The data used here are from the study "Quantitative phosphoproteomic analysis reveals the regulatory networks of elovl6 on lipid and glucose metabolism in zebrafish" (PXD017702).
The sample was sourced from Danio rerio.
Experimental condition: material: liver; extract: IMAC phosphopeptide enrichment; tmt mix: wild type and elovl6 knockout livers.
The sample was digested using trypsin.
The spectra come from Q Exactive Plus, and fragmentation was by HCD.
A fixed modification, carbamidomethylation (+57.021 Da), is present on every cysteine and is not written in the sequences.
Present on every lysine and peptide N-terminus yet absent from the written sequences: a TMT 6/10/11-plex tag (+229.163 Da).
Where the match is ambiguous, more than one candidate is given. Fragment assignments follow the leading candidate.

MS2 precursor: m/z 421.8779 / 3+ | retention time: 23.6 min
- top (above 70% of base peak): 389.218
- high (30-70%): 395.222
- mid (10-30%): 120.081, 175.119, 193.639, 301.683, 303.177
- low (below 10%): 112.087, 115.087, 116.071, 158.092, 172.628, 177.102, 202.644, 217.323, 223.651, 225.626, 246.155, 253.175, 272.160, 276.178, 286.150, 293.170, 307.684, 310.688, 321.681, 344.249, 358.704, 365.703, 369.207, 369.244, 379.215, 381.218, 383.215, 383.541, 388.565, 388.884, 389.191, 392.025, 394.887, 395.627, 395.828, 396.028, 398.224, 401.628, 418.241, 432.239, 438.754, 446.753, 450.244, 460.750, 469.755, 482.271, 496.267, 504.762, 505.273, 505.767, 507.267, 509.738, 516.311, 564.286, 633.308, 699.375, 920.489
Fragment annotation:
175.119  y(1)
246.155  y(2)
303.177  y(3)
450.244  y(4)
225.626  y(4)^2+
507.267  y(5)
564.286  y(6)
193.639  b(1)^2+
509.738  b(7)^2+
158.092  y(1)-17
286.150  y(3)-17
633.308  y(7)-98
516.311  b(2)-17
301.683  b(3)-98^2+
358.704  b(5)-98^2+
432.239  b(6)-98^2+
920.489  b(7)-98
460.750  b(7)-98^2+
496.267  b(8)-98^2+
389.218  precursor-98^3+
112.087  imm R-17
120.081  imm F
Proposed sequence: RFS(ph)GGFGAR [99%]
Share of listed intensity explained: 56%; Bond coverage: 7 of 8; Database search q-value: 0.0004; Measured neutral mass: 1262.612 Da